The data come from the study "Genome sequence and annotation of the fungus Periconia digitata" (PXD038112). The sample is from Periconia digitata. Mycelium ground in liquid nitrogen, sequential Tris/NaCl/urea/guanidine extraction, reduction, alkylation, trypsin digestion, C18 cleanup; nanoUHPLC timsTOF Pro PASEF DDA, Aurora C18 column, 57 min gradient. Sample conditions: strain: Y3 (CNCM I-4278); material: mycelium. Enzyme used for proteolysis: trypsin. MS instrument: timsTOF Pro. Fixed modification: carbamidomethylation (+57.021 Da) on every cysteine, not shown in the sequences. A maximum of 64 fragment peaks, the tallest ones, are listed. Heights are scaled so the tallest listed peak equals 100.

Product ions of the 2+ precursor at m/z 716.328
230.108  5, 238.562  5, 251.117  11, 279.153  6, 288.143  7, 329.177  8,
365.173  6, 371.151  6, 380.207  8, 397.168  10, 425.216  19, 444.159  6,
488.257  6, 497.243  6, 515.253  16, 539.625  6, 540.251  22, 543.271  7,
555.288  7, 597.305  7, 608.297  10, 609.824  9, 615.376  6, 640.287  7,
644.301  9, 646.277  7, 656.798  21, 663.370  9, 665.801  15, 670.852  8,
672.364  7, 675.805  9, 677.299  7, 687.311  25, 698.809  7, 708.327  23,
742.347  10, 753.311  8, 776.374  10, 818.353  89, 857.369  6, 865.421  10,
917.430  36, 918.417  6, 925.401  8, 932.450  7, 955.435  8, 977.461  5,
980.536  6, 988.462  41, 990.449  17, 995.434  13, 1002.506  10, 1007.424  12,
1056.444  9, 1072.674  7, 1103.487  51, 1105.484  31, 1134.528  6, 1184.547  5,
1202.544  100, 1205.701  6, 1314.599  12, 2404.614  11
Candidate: TQVDAVMFDFMK - 99%
Modified residues: none
Formula: C64H98N14O19S2
Share of listed intensity explained: 51%
Cleavages seen: 9 of 11
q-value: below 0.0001
Protein match: Cystathionine beta-synthase (PDIGIT_LOCUS10559, A0A9W4XXB6)
Residues: 434-445
Precursor neutral mass: 1430.641 Da
Residues whose order the peaks leave open: F10-K12
Marked peaks: y3 425.216; y4 540.251; y5 687.311; y6 818.353; y7 917.430; y8 988.462; y9 1103.487; y10 1202.544; y11++ 665.801; b2 230.108; b3 329.177; b5 515.253; y10-H2O 1184.547; y11-H2O++ 656.798; b5-H2O 497.243